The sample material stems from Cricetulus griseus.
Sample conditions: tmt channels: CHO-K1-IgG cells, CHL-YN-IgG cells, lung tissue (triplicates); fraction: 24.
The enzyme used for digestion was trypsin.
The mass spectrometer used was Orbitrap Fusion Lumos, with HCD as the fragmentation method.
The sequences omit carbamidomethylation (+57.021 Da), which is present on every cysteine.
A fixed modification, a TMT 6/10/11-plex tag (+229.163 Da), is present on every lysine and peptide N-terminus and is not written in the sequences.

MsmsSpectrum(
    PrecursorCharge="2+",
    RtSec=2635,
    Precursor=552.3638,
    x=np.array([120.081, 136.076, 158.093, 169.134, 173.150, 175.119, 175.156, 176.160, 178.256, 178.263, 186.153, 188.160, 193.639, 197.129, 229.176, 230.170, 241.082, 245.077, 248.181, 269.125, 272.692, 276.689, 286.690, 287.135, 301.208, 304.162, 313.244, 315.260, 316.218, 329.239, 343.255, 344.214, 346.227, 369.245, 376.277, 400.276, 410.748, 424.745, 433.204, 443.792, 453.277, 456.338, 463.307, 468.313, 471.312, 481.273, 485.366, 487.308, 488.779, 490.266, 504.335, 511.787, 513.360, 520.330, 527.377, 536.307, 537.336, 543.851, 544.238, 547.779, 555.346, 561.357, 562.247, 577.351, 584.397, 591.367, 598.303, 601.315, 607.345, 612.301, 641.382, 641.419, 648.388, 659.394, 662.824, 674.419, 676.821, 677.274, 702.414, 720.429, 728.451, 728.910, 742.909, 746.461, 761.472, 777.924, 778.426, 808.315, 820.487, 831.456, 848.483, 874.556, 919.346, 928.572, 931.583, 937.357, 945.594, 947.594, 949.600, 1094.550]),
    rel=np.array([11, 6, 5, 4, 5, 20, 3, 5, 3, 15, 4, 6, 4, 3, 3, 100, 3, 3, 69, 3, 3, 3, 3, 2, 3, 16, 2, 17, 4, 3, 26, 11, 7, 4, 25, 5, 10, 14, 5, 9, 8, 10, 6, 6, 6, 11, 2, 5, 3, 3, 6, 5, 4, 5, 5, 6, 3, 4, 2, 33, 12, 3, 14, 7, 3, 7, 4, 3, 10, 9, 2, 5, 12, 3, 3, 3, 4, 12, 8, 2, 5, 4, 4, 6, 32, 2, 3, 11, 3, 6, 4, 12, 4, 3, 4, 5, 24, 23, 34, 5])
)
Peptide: LGLAGSK (confidence 80%) / IGIAGSK (confidence 15%)
Measured neutral mass: 1102.713 Da
Peak identities under the best match:
whole tag	230.170
a1	315.260
b1	343.255
y5-NH3^2	344.214
y1	376.277
b2	400.276
y2	463.307
a3	485.366
b3	513.360
y3	520.330
p-NH3^2	543.851
b4	584.397
y4	591.367
b5	641.419
b6	728.451
y6	761.472